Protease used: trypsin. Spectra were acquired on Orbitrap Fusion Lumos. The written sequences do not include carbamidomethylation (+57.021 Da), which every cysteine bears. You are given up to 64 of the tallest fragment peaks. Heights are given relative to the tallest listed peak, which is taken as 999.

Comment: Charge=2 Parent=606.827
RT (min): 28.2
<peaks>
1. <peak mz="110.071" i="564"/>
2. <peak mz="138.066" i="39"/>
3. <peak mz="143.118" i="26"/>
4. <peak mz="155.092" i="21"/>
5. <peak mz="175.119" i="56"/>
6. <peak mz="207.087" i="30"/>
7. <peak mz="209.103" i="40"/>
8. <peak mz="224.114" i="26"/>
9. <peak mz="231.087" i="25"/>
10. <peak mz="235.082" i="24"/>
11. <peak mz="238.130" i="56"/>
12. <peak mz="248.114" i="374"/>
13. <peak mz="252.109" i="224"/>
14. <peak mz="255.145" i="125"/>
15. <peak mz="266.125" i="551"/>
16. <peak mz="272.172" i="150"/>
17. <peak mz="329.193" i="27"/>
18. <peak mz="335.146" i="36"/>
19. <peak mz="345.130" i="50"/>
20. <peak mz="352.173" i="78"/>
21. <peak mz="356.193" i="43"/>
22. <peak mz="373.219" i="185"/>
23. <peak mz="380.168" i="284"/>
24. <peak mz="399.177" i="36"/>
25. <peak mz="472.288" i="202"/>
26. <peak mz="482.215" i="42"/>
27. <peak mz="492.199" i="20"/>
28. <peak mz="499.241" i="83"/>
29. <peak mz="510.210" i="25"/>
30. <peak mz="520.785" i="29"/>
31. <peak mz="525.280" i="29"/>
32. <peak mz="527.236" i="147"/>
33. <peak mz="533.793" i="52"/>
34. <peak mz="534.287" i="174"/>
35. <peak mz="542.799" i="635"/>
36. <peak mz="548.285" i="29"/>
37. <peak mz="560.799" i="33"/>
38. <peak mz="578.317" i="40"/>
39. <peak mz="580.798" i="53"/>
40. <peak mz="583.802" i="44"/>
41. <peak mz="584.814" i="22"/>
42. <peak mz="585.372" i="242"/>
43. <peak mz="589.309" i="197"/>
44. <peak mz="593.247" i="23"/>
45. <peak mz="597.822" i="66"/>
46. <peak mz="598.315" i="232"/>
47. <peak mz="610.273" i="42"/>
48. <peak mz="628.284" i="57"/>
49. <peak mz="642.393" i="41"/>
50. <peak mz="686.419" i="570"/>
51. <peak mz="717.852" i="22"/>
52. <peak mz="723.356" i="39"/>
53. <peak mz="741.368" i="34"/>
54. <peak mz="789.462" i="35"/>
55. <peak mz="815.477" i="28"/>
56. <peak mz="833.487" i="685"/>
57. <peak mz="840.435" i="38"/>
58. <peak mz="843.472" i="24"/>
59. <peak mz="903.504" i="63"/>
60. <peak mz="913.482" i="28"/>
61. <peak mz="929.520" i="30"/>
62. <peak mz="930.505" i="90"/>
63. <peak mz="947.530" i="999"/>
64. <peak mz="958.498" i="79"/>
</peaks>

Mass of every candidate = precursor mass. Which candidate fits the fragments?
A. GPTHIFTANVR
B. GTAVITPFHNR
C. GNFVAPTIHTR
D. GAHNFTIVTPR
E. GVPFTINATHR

The peptide is GAHNFTIVTPR (D).

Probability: 99%
What each peak is: 175.119 y1 | 272.172 y2 | 373.219 y3 | 472.288 y4 | 585.372 y5 | 686.419 y6 | 833.487 y7 | 947.530 y8 | 542.799 y9^2 | 578.317 y10^2 | 266.125 b3 | 380.168 b4 | 527.236 b5 | 628.284 b6 | 741.368 b7 | 840.435 b8 | 255.145 y2-17 | 356.193 y3-17 | 815.477 y7-18 | 929.520 y8-18 | 930.505 y8-17 | 533.793 y9-18^2 | 534.287 y9-17^2 | 248.114 b3-18 | 510.210 b5-17 | 610.273 b6-18 | 723.356 b7-18 | 238.130 a3 | 352.173 a4 | 499.241 a5 | 597.822 parent-18^2 | 598.315 parent-17^2 | 209.103 internal-AH | 224.114 internal-HN-28 | 252.109 internal-HN | 399.177 internal-HNF | 110.071 imm H